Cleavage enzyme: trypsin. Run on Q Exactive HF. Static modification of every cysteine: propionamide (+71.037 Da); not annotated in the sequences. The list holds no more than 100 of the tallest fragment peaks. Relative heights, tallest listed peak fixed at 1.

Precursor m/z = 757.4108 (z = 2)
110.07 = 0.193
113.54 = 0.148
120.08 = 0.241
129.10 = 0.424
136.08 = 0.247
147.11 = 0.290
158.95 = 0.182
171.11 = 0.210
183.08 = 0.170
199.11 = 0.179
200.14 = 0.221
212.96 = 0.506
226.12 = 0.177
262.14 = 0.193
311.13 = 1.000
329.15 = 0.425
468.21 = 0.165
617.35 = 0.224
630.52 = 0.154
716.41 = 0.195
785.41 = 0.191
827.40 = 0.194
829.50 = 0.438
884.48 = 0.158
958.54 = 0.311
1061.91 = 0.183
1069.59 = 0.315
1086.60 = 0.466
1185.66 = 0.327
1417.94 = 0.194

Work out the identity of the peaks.
b3-H2O 311.13 | y9 1086.60 | y7 829.50 | b3 329.15 | y1-H2O 129.10 | y10 1185.66 | y9-NH3 1069.59 | y8 958.54 | y1 147.11 | y5 617.35 | y6 716.41 | y2 262.14 | b2-H2O 183.08

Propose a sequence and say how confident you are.
EAQVQELVELIDK [99%]

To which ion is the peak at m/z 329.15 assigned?
m/z 329.15 is identified as b3, representing the first 3 residues (EAQ), charge 1+.

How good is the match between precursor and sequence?
By calculation the m/z is 757.4090, which means an error of +2.3 ppm.